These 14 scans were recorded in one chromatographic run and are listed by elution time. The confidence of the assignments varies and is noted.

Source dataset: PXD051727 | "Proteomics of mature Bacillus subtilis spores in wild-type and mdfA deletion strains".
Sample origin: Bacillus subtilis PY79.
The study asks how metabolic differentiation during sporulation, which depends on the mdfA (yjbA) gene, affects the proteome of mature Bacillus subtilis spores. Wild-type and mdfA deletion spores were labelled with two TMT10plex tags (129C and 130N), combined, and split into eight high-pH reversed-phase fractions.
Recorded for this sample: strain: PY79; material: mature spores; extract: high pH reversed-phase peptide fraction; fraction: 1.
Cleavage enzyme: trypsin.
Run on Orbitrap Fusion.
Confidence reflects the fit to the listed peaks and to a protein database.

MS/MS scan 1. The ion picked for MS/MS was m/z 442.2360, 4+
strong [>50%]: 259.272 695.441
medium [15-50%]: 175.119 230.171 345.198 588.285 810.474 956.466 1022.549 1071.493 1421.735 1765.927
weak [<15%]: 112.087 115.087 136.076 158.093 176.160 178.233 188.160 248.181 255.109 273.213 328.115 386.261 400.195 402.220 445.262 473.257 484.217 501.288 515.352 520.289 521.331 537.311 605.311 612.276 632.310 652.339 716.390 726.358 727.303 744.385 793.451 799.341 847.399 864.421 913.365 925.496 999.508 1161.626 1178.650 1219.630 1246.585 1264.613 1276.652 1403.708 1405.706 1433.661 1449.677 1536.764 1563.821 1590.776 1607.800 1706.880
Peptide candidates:
1) (+229.16)-N(+0.98)GADRPDDYK(+229.16)R, firm
Share of listed intensity explained: 59%
Fragment ions: 112.087 [imm. R-NH3], 136.076 [imm. Y], 158.093 [y1-NH3], 175.119 [y1], 230.171 [intact tag], 328.115 [int PDD], 345.198 [b1], 400.195 [int GADR], 402.220 [b2], 445.262 [a3], 473.257 [b3], 484.217 [int DRPD], 515.352 [y2-NH3], 521.331 [int YK(+229.16)], 588.285 [b4], 695.441 [y3], 716.390 [a5], 744.385 [b5], 810.474 [y4], 925.496 [y5], 956.466 [b7], 1022.549 [y6], 1071.493 [b8], 1161.626 [y7-NH3], 1178.650 [y7], 1276.652 [y8-NH3], 1421.735 [y10], 1765.927 [precursor]

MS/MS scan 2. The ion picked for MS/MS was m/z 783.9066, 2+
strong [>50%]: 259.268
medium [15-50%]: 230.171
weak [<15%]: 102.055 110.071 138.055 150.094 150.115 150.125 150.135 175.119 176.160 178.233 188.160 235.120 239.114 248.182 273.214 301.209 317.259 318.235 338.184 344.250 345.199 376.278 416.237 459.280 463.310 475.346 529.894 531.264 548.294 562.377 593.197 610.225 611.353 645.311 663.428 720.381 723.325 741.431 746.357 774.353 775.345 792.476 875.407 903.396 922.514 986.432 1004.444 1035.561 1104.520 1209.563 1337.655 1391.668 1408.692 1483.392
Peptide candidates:
1) (+229.16)-ADDNEETVSK(+229.16) at M+1, firm
Share of listed intensity explained: 38%
Fragment ions: 102.055 [imm. E], 230.171 [intact tag], 273.214 [a1], 301.209 [b1], 376.278 [y1], 416.237 [b2], 463.310 [y2], 531.264 [b3], 562.377 [y3], 645.311 [b4], 663.428 [y4], 746.357 [a5], 774.353 [b5], 792.476 [y5], 903.396 [b6], 986.432 [b7-H2O], 1004.444 [b7], 1035.561 [y7]

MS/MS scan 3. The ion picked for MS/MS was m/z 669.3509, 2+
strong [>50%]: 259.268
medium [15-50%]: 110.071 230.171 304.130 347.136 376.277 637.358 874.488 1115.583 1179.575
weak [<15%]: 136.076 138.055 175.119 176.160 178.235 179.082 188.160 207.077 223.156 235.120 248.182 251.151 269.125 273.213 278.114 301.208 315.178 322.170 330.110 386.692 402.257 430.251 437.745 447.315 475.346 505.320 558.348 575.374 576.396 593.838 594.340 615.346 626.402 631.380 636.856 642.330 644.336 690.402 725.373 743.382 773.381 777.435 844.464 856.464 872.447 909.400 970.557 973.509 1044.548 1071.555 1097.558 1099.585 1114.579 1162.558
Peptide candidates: not identified

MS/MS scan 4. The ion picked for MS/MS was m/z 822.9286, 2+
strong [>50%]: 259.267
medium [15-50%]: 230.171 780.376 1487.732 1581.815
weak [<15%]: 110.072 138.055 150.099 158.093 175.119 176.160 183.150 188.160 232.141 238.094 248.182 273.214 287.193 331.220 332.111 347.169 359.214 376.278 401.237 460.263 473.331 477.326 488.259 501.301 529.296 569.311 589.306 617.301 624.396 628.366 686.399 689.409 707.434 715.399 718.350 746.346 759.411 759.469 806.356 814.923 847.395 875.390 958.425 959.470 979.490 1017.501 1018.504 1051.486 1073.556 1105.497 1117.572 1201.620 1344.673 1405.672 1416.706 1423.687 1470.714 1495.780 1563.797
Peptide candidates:
1) (+229.16)-GNQVSEN(+0.98)LQQAAR, fair
Fragment ions: 158.093 [y1-NH3], 175.119 [y1], 230.171 [intact tag], 287.193 [b1], 401.237 [b2], 501.301 [a3], 529.296 [b3], 628.366 [b4], 686.399 [y6], 715.399 [b5], 959.470 [b7], 1017.501 [y9], 1018.504 [y9 isotope]

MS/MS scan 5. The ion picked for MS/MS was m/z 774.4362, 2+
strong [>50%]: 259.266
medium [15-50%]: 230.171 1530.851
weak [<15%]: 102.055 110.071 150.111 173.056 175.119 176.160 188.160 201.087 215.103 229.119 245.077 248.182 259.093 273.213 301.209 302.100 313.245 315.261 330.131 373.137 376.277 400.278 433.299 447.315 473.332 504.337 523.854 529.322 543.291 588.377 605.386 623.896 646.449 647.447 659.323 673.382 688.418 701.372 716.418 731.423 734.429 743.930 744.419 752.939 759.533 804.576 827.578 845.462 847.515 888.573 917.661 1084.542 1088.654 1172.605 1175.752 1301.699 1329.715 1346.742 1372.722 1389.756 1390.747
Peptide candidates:
1) (+229.16)-AVEGN(+0.98)TALAN(+0.98)K(+229.16), speculative
Fragment ions: 102.055 [imm. E], 230.171 [intact tag], 273.213 [a1], 301.209 [b1], 376.277 [y1], 400.278 [b2], 529.322 [b3], 701.372 [b5], 847.515 [y6], 1172.605 [b10]

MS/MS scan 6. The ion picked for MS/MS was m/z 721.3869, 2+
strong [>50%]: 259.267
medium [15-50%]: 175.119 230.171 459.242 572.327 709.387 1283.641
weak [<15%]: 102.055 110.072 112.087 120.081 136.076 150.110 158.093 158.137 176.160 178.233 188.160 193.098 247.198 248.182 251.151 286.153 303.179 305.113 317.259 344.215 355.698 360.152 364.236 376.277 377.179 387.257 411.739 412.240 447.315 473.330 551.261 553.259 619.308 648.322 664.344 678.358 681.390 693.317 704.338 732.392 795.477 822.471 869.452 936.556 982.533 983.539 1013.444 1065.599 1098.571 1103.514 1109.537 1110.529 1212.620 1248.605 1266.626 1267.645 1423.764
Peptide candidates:
1) (+229.16)-NDLHLLESDR at M+1, firm
Share of listed intensity explained: 43%
Fragment ions: 102.055 [imm. E], 110.072 [imm. H], 112.087 [imm. R-NH3], 158.093 [y1-NH3], 175.119 [y1], 230.171 [intact tag], 344.215 [b1], 360.152 [y3-NH3], 364.236 [int LHL], 377.179 [y3], 411.739 [b5++], 412.240 [b5++ isotope], 459.242 [b2], 572.327 [b3], 619.308 [y5], 681.390 [a4], 709.387 [b4], 732.392 [y6], 822.471 [b5], 869.452 [y7], 982.533 [y8], 983.539 [y8 isotope]

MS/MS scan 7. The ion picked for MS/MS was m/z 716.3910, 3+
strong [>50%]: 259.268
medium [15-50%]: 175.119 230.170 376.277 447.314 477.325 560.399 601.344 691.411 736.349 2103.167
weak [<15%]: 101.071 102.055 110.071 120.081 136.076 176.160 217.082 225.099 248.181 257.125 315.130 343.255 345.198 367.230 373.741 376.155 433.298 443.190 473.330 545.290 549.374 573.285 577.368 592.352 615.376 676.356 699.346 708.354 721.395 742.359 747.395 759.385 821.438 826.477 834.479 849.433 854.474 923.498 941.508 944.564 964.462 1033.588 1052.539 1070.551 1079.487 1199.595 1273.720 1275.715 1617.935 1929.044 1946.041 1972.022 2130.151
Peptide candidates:
1) (+229.16)-HPINYSEELLEN(+0.98)TK(+229.16) at M+1, good
Share of listed intensity explained: 33%
Fragment ions: 102.055 [imm. E], 110.071 [imm. H], 136.076 [imm. Y], 230.170 [intact tag], 367.230 [b1], 376.277 [y1], 477.325 [y2], 549.374 [a3], 577.368 [b3], 592.352 [y3], 691.411 [b4], 721.395 [y4], 826.477 [a5], 834.479 [y5], 854.474 [b5], 923.498 [b6-H2O], 941.508 [b6], 1052.539 [b7-H2O], 1070.551 [b7], 1199.595 [b8]

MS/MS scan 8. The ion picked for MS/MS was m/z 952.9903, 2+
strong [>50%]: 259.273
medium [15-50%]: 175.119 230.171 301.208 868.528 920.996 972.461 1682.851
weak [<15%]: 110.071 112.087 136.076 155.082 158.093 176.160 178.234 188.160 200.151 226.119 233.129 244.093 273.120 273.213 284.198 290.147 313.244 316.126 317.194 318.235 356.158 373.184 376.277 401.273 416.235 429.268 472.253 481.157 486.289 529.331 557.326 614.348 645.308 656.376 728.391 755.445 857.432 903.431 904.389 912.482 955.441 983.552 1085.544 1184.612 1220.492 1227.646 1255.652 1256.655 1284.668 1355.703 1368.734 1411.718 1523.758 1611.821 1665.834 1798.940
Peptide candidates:
1) (+229.16)-AQGAGNEDIVAIVM(+15.99)DR at M+1, firm
Share of listed intensity explained: 55%
Fragment ions: 112.087 [imm. R-NH3], 158.093 [y1-NH3], 175.119 [y1], 230.171 [intact tag], 273.120 [y2-NH3], 273.213 [a1], 284.198 [int IVA], 290.147 [y2], 301.208 [b1], 373.184 [y3-CH4SO], 401.273 [a2], 429.268 [b2], 472.253 [y4-CH4SO], 486.289 [b3], 529.331 [a4], 557.326 [b4], 614.348 [b5], 656.376 [y6-CH4SO], 728.391 [b6], 755.445 [y7-CH4SO], 857.432 [b7], 868.528 [y8-CH4SO], 955.441 [b8-NH3], 972.461 [b8], 983.552 [y9-CH4SO], 1085.544 [b9], 1184.612 [b10], 1255.652 [b11], 1256.655 [b11 isotope], 1368.734 [b12], 1411.718 [y14-CH4SO]

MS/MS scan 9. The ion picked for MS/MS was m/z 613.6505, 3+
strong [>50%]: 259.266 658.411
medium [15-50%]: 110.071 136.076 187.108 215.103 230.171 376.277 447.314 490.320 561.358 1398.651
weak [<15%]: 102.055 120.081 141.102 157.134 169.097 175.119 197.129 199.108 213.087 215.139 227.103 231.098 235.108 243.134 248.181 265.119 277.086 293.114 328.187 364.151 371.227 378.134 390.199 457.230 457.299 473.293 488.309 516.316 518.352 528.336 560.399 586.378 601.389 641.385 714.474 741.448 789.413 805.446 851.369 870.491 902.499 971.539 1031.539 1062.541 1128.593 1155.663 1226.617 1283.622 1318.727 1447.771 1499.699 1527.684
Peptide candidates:
1) DVIEYALTEM(+15.99)PANK(+229.16), firm
Share of listed intensity explained: 52%
Fragment ions: 102.055 [imm. E], 136.076 [imm. Y], 187.108 [a2], 215.103 [b2], 230.171 [intact tag], 328.187 [b3], 364.151 [int EYA], 376.277 [y1], 378.134 [int TEM(+15.99)], 457.230 [b4], 473.293 [y2-NH3], 490.320 [y2], 561.358 [y3], 641.385 [y4-NH3], 658.411 [y4], 741.448 [y5-CH4SO], 805.446 [y5], 870.491 [y6-CH4SO], 971.539 [y7-CH4SO], 1155.663 [y9-CH4SO], 1318.727 [y10-CH4SO], 1447.771 [y11-CH4SO]

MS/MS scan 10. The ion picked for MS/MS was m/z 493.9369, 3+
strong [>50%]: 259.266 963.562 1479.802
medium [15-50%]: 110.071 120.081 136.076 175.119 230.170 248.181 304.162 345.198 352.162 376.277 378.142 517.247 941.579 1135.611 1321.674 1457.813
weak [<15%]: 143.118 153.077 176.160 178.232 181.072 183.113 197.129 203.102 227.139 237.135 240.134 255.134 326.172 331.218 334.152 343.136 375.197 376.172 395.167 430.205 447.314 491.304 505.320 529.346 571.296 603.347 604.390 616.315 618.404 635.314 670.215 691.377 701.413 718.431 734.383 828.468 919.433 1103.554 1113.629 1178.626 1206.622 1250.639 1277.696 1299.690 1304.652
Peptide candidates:
1) (+229.16)-DGDVLVLENVR and a sodium ion in place of a proton (+21.982 Da), position not fixed by the fragments, good
Fragment ions: 175.119 [y1], 230.170 [intact tag], 345.198 [b1], 517.247 [b3], 616.315 [b4], 635.314 [y5-NH3], 734.383 [y6-NH3], 828.468 [b6], 963.562 [y8], 1135.611 [y10], 1178.626 [a9], 1206.622 [b9], 1479.802 [precursor]

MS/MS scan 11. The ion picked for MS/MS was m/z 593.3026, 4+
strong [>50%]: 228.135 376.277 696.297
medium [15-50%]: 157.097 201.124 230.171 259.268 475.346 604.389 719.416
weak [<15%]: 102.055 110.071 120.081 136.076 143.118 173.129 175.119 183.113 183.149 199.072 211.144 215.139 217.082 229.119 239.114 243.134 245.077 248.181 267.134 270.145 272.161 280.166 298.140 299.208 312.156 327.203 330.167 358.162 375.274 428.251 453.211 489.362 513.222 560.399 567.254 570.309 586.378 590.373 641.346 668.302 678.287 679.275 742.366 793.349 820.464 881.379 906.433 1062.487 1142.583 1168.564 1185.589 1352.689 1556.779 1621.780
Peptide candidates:
1) HTVDNEPLSSLEDLTDEVK(+229.16), firm
Share of listed intensity explained: 64%
Fragment ions: 102.055 [imm. E], 110.071 [imm. H], 173.129 [int TV-CO], 183.113 [int TV-H2O], 183.149 [int PL-CO], 199.072 [int TD-H2O], 201.124 [int TV], 211.144 [int PL], 215.139 [int LT], 217.082 [int TD], 229.119 [int DL], 230.171 [intact tag], 239.114 [b2], 243.134 [int LE], 245.077 [int ED], 312.156 [int SLE-H2O], 330.167 [int SLE], 358.162 [int LED], 376.277 [y1], 453.211 [b4], 475.346 [y2], 567.254 [b5], 586.378 [y3-H2O], 604.389 [y3], 668.302 [a6], 678.287 [b6-H2O], 679.275 [b6-NH3], 696.297 [b6], 719.416 [y4], 793.349 [b7], 820.464 [y5], 906.433 [b8], 1062.487 [b10-H2O]

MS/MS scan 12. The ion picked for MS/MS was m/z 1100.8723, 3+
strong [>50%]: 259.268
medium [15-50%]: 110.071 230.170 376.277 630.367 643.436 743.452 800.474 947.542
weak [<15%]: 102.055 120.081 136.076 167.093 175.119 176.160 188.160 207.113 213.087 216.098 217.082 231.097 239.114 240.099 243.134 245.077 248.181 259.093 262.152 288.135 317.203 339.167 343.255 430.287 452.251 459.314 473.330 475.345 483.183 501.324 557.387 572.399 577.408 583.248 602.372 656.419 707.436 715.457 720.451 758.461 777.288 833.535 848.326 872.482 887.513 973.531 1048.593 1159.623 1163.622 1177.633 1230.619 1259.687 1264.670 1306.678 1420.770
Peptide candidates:
1) (+229.16)-SLAEIGFTEEIEETGHTFEEN(+0.98)AIM(+15.99)K(+229.16), fair
2) (+229.16)-SLAEIGFTEEIEETGHTFEENAIM(+15.99)K(+229.16) at M+1, speculative
A deamidated peptide is hard to tell from a heavier isotope of the unmodified one.
Fragment ions (best match): 102.055 [imm. E], 110.071 [imm. H], 120.081 [imm. F], 230.170 [intact tag], 317.203 [b1], 376.277 [y1], 430.287 [b2], 459.314 [y2-CH4SO], 473.330 [a3], 501.324 [b3], 572.399 [y3-CH4SO], 602.372 [a4], 630.367 [b4], 643.436 [y4-CH4SO], 707.436 [y4], 715.457 [a5], 743.452 [b5], 758.461 [y5-CH4SO], 800.474 [b6], 947.542 [b7], 1048.593 [b8], 1159.623 [b9-H2O], 1163.622 [y8-CH4SO], 1177.633 [b9], 1264.670 [y9-CH4SO], 1306.678 [b10]

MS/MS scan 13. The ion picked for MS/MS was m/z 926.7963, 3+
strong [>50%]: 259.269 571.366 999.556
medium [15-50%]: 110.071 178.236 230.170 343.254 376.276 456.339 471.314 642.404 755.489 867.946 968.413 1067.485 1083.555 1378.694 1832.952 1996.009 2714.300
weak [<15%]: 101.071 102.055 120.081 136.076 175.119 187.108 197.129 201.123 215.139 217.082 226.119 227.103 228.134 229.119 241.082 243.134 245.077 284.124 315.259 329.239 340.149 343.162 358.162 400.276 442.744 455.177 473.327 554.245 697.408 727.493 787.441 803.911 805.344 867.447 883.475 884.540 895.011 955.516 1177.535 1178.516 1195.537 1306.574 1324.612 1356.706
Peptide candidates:
1) (+229.16)-LIDALEDLEDVQQVYHNVDLGE plus a sodium ion in place of a proton (+21.982 Da), site not determined, good
Fragment ions: 101.071 [imm. Q], 102.055 [imm. E], 110.071 [imm. H], 136.076 [imm. Y], 201.123 [int ID-CO], 215.139 [int LE-CO], 217.082 [int ED-CO], 228.134 [int VQ], 229.119 [int ID], 230.170 [intact tag], 243.134 [int LE], 245.077 [int ED], 315.259 [a1], 340.149 [y3], 343.162 [int DVQ], 343.254 [b1], 358.162 [int LED], 455.177 [y4], 456.339 [b2], 554.245 [y5], 571.366 [b3], 642.404 [b4], 727.493 [a5], 755.489 [b5], 805.344 [y7], 884.540 [b6], 968.413 [y8], 999.556 [b7], 1067.485 [y9], 1177.535 [y10-H2O], 1178.516 [y10-NH3], 1195.537 [y10], 1306.574 [y11-NH3], 1356.706 [b10]

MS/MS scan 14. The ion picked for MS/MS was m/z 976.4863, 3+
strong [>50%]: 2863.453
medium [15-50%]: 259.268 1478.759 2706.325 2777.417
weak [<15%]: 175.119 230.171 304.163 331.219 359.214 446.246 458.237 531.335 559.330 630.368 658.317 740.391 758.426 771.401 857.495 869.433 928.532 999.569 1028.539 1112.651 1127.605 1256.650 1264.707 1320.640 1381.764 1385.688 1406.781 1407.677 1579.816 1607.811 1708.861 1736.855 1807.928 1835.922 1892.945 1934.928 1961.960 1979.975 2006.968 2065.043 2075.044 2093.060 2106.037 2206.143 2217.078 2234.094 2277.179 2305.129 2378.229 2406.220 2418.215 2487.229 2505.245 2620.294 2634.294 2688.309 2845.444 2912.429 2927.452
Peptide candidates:
1) (+229.16)-ESIAQVAAISAADEEVGSLIAEAM(+15.99)ER with a sodium ion in place of a proton (+21.982 Da) (unlocalised), good
Fragment ions: 175.119 [y1], 230.171 [intact tag], 304.163 [y2], 331.219 [a1], 359.214 [b1], 446.246 [b2], 458.237 [y4-CH4SO], 531.335 [a3], 559.330 [b3], 630.368 [b4], 658.317 [y6-CH4SO], 758.426 [b5], 771.401 [y7-CH4SO], 857.495 [b6], 928.532 [b7], 999.569 [b8], 1028.539 [y10-CH4SO], 1112.651 [b9], 1127.605 [y11-CH4SO], 1256.650 [y12-CH4SO], 1320.640 [y12], 1385.688 [y13-CH4SO], 1478.759 [b13], 1579.816 [a14], 1607.811 [b14], 1708.861 [a15], 1736.855 [b15], 1807.928 [a16], 1835.922 [b16], 1892.945 [b17], 1961.960 [b18-H2O], 1979.975 [b18], 2006.968 [y20-CH4SO], 2075.044 [b19-H2O], 2093.060 [b19], 2106.037 [y21-CH4SO], 2206.143 [b20], 2234.094 [y22-CH4SO], 2277.179 [b21], 2305.129 [y23-CH4SO], 2378.229 [a22], 2406.220 [b22], 2418.215 [y24-CH4SO], 2505.245 [y25-CH4SO], 2927.452 [precursor]